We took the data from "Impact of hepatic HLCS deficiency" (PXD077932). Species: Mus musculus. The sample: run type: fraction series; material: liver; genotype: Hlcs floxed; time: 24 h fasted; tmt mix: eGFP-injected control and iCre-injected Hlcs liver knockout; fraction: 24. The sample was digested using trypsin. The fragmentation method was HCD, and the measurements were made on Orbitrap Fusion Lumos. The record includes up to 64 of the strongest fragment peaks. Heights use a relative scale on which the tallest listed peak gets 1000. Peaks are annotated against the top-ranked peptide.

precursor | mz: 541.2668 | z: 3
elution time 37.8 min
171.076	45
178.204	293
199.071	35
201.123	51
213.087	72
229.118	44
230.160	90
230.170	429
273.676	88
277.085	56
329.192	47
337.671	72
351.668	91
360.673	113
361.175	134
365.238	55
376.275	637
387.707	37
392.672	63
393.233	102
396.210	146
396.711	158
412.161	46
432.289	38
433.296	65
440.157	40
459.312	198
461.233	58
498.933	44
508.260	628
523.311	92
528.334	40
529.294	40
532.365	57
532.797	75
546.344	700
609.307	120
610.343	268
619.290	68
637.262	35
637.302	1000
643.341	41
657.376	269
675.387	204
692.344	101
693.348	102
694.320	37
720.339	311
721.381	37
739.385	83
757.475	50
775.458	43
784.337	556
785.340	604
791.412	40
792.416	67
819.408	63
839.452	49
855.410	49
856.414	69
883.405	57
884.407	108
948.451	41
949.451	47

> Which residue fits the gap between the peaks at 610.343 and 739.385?
The interval measures 129.042 and matches glutamate (E), residue mass 129.043.

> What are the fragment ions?
230.170 [cleaved tag] | 365.238 [a(1)] | 376.275 [y(1)] | 393.233 [b(1)] | 459.312 [y(2)-CH4SO] | 508.260 [b(2)] | 523.311 [y(2)] | 546.344 [y(3)-CH4SO] | 609.307 [a(3)] | 610.343 [y(3)] | 619.290 [b(3)-H2O] | 637.302 [b(3)] | 675.387 [y(4)-CH4SO] | 720.339 [b(4)-CH4SO] | 721.381 [y(4)-H2O] | 739.385 [y(4)] | 784.337 [b(4)] | 819.408 [b(5)-CH4SO] | 855.410 [a(5)] | 883.405 [b(5)] | 948.451 [b(6)-CH4SO] | 949.451 [b(6)-CH4SO M+1]

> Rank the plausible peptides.
  (tmt)-YDEM(ox)VESM(ox)K(tmt) [99%]

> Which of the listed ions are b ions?
b1, b2, b3, b4 and b5.

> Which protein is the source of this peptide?
14-3-3 protein epsilon (Ywhae, P62259), residues 20 to 28.